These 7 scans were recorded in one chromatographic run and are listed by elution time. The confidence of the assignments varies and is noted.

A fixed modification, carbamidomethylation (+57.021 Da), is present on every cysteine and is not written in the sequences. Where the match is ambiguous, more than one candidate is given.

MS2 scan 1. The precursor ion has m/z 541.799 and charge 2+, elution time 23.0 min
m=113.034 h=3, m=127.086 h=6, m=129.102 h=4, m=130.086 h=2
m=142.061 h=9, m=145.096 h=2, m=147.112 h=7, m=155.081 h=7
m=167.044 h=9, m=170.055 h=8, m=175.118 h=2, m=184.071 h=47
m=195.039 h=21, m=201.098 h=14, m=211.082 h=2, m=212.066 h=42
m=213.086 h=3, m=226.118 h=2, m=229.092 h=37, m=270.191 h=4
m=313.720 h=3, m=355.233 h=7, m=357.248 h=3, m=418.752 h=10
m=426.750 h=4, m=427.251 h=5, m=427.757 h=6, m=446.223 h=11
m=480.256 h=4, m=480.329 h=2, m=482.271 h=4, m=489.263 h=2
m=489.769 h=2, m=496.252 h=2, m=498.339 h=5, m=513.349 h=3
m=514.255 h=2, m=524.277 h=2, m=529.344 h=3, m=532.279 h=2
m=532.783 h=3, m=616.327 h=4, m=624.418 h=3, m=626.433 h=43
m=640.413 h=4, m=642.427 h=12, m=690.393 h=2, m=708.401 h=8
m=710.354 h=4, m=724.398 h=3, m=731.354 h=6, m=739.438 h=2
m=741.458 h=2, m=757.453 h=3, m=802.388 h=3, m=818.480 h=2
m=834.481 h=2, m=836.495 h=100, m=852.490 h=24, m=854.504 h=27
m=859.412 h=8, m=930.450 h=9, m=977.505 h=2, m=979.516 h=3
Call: NNPDLRP(ox)IK
Confidence in the match: possible
Lower-ranked matches: NNP(ox)DLRPIK - unlikely
Measured neutral mass: 1081.583 Da
Explained peaks for the first candidate: 129.102 -> y1-H2O; 130.086 -> y1-NH3; 147.112 -> y1; 201.098 -> a2; 211.082 -> b2-H2O; 212.066 -> b2-NH3; 213.086 -> PD internal; 229.092 -> b2; 270.191 -> LR internal; 355.233 -> y3-H2O; 418.752 -> y7-H2O++; 427.757 -> y7++; 482.271 -> PDLR internal; 529.344 -> y4; 642.427 -> y5; 708.401 -> PDLRP(ox)I internal; 710.354 -> b6; 739.438 -> y6-H2O; 757.453 -> y6; 836.495 -> y7-H2O; 854.504 -> y7

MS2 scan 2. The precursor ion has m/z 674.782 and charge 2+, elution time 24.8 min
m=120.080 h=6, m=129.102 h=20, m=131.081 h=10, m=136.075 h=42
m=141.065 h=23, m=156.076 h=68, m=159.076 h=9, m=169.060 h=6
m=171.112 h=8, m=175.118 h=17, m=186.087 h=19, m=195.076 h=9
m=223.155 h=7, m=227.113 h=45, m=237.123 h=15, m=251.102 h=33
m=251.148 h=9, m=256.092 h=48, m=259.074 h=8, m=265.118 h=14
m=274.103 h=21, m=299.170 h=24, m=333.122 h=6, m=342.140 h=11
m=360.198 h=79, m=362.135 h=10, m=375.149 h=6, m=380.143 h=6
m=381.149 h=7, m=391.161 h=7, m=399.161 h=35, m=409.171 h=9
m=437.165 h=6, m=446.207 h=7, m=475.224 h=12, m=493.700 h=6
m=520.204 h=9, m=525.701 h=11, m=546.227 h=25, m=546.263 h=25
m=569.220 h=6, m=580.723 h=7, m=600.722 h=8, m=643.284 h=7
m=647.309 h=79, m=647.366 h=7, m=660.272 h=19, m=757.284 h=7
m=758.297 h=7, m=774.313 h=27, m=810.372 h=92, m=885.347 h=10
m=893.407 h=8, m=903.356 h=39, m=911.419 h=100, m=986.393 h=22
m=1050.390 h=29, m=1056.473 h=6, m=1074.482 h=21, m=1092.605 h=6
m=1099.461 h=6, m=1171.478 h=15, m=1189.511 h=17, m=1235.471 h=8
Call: IGQM(ox)ENNFGDAH
Confidence in the match: confident
Calculated mass: 1347.5514 Da
Share of listed intensity explained: 35%
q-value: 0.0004
Measured neutral mass: 1347.549 Da
Explained peaks: 120.080 -> imm. F; 156.076 -> y1; 171.112 -> b2; 227.113 -> y2; 299.170 -> b3; 333.122 -> GQM(ox) internal; 342.140 -> y3; 381.149 -> y4-H2O; 391.161 -> FGDA internal; 399.161 -> y4; 446.207 -> b4; 493.700 -> y9-CH4SO++; 525.701 -> y9++; 546.227 -> y5; 580.723 -> y10-H2O++; 660.272 -> y6; 757.284 -> y7-NH3; 774.313 -> y7; 885.347 -> y8-H2O; 903.356 -> y8; 986.393 -> y9-CH4SO; 1050.390 -> y9; 1171.478 -> y11-CH4SO; 1235.471 -> y11

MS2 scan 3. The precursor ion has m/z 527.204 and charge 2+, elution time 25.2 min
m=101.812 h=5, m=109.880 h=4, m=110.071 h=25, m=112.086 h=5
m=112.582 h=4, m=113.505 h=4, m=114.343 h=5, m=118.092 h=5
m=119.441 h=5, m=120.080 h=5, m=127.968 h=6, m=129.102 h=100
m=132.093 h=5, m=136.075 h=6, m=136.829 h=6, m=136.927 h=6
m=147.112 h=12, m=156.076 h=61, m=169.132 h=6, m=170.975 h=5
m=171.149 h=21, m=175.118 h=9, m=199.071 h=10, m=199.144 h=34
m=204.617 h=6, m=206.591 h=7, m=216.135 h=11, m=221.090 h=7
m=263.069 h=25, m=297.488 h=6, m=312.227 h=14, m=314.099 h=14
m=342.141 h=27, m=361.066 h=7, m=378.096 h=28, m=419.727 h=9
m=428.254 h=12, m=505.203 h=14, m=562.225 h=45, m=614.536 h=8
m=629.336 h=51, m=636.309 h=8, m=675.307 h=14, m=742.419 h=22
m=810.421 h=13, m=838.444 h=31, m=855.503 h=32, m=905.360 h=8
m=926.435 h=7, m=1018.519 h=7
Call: M(ox)DDIGYGEH isolated at M+1
Confidence in the match: confident
Calculated mass: 1051.3917 Da
Share of listed intensity explained: 35%
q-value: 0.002
Measured neutral mass: 1052.393 Da (M+1 peak)
Explained peaks: 110.071 -> imm. H; 136.075 -> imm. Y; 156.076 -> y1; 199.071 -> b2-CH4SO; 263.069 -> b2; 314.099 -> b3-CH4SO; 342.141 -> y3; 378.096 -> b3; 505.203 -> y4; 562.225 -> y5; 675.307 -> y6; 905.360 -> y8

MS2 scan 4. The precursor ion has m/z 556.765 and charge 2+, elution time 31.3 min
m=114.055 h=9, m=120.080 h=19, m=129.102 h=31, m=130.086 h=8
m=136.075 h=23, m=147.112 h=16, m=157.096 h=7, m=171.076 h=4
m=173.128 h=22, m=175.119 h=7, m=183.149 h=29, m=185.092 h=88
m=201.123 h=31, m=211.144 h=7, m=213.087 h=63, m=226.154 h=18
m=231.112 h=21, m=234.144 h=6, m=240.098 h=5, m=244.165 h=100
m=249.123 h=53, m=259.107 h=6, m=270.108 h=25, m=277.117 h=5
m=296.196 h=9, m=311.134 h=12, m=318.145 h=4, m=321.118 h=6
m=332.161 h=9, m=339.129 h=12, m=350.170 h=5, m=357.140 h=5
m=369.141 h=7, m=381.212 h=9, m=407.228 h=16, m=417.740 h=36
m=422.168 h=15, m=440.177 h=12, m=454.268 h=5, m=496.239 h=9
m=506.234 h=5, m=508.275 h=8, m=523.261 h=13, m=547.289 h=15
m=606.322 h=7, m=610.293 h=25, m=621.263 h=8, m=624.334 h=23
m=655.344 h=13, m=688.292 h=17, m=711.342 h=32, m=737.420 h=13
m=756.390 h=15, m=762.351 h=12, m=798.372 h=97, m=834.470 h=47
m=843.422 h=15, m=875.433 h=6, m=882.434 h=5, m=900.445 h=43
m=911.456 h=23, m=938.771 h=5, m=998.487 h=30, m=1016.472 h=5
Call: (+26)-ADGSTFTYPK
Confidence in the match: likely
Measured neutral mass: 1111.515 Da
Explained peaks: 120.080 -> imm. F; 129.102 -> y1-H2O; 130.086 -> y1-NH3; 136.075 -> imm. Y; 147.112 -> y1; 185.092 -> a2; 213.087 -> b2; 226.154 -> y2-H2O; 231.112 -> TF-H2O internal; 244.165 -> y2; 249.123 -> TF internal; 270.108 -> b3; 332.161 -> TFT-H2O internal; 339.129 -> b4-H2O; 350.170 -> TFT internal; 357.140 -> b4; 407.228 -> y3; 440.177 -> b5-H2O; 508.275 -> y4; 655.344 -> y5; 688.292 -> b7-H2O; 756.390 -> y6; 843.422 -> y7; 882.434 -> y8-H2O; 900.445 -> y8

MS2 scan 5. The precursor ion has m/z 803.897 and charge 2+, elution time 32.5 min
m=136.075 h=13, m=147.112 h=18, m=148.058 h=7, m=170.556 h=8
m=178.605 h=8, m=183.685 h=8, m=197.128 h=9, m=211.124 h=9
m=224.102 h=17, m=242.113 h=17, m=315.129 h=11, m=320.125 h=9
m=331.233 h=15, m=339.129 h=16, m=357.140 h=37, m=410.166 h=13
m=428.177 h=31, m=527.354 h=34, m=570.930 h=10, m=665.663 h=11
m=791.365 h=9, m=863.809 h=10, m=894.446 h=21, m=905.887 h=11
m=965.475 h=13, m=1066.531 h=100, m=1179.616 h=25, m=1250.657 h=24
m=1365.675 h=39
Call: (ac)-AQDAITAMRPYAEK
Confidence in the match: possible
Measured neutral mass: 1605.779 Da
Explained peaks: 136.075 -> imm. Y; 147.112 -> y1; 224.102 -> b2-H2O; 242.113 -> b2; 315.129 -> QDA internal; 339.129 -> b3-H2O; 357.140 -> b3; 410.166 -> b4-H2O; 428.177 -> b4; 894.446 -> y7; 965.475 -> y8; 1066.531 -> y9; 1179.616 -> y10; 1250.657 -> y11; 1365.675 -> y12

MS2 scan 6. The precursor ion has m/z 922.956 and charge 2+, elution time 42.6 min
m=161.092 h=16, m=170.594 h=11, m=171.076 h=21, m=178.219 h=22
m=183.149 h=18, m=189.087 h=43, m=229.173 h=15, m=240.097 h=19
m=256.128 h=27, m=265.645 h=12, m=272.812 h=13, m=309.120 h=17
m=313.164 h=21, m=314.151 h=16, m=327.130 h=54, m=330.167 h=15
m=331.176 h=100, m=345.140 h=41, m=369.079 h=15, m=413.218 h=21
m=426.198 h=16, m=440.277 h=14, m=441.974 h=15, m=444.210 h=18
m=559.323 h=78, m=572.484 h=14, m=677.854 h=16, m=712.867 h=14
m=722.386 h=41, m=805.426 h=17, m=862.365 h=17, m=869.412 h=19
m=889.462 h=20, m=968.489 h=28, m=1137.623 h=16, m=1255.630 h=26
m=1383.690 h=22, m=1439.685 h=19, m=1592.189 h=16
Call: STSSVQSSLVM(ox)YPIW(ox)K
Confidence in the match: unlikely
Measured neutral mass: 1843.897 Da
Explained peaks: 161.092 -> a2; 171.076 -> b2-H2O; 189.087 -> b2; 331.176 -> y2-H2O; 345.140 -> b4-H2O; 413.218 -> PIW(ox) internal; 444.210 -> b5-H2O; 559.323 -> y4; 722.386 -> y5; 805.426 -> y6-CH4SO; 968.489 -> y7; 1255.630 -> y10; 1383.690 -> y11

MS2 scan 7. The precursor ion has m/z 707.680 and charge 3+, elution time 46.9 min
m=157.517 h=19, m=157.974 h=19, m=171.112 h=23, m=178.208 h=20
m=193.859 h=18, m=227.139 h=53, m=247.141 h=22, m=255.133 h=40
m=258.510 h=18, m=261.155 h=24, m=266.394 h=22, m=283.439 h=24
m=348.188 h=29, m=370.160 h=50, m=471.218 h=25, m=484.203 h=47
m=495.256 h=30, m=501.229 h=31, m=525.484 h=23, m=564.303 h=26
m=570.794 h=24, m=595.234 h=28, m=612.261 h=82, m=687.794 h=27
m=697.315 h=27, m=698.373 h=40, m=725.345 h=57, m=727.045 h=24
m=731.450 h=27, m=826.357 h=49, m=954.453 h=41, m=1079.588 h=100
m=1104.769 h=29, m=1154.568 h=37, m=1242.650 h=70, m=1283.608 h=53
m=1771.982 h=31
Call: (+26)-IDDNQLIESIKESDFSNK
Confidence in the match: probable
Calculated mass: 2120.0273 Da
Share of listed intensity explained: 51%
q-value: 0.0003
Measured neutral mass: 2120.018 Da
Explained peaks: 227.139 -> a2; 255.133 -> b2; 261.155 -> y2; 348.188 -> y3; 370.160 -> b3; 471.218 -> DNQL internal; 484.203 -> b4; 495.256 -> y4; 595.234 -> b5-NH3; 612.261 -> b5; 697.315 -> y6; 725.345 -> b6; 826.357 -> y7; 954.453 -> y8; 1154.568 -> y10; 1283.608 -> y11

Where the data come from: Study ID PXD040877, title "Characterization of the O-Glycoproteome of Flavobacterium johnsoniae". Species of origin: Flavobacterium johnsoniae UW101. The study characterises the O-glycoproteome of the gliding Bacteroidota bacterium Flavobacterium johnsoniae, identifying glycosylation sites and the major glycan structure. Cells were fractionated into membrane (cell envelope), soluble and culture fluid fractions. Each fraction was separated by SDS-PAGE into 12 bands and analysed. Sample details: strain: UW101; extract: SDS-PAGE gel bands, trypsin digest. The digest was prepared with trypsin. The instrument in this experiment was Orbitrap Fusion Lumos.